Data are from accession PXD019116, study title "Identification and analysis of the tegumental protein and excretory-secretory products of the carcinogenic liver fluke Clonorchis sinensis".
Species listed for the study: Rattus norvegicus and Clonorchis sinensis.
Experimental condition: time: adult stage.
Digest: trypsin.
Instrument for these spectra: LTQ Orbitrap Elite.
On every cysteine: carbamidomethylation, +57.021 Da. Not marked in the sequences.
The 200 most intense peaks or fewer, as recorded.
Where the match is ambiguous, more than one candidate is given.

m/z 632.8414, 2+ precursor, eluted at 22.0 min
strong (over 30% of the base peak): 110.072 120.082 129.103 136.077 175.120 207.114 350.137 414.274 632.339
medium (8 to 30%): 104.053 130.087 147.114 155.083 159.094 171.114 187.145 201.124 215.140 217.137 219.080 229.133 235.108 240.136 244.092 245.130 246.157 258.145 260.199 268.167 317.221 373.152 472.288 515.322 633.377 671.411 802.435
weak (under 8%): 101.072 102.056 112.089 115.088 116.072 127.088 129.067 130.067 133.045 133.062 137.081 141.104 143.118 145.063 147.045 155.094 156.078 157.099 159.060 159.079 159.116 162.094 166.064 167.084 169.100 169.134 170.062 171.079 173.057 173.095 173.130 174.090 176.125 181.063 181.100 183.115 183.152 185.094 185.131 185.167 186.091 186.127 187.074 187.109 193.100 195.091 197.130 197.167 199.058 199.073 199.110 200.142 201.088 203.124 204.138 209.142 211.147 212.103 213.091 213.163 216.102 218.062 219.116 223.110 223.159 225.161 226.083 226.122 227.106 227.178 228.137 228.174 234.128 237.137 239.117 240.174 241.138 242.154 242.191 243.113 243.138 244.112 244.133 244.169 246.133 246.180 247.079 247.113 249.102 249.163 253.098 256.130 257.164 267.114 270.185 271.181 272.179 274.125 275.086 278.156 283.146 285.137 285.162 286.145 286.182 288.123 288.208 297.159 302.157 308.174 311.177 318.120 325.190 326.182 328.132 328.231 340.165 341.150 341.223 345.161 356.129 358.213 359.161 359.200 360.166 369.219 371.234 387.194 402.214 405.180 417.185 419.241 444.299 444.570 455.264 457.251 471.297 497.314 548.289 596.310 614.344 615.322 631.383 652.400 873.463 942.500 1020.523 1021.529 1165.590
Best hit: YADMIGVTPGLK
Assignment confidence: 99%
Molecular formula: C57H93N13O17S | Calculated monoisotopic mass: 1263.6533 Da | Intensity explained: 32% | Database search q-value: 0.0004 | Order not fixed by the main ion series: Y1-A2, M4-I5, G6-V7
Annotation:
mz,ion
147.114,y1 +K
260.199,y2 +L
317.221,y3 +G
414.274,y4 +P
515.322,y5 +T
671.411,y7 +GV
235.108,b2 +YA
350.137,b3 +D
129.103,y1-H2O
130.087,y1-NH3
497.314,y5-H2O
207.114,a2
240.136,internal GVT-H2O
256.130,internal TPG
258.145,internal GVT
268.167,internal PGL
270.185,internal IGV
302.157,internal MIG
371.234,internal IGVT
417.185,internal DMIG
104.053,imm(M)
136.077,imm(Y)
137.081,imm(Y) iso1
241.138,internal GVT-H2O iso1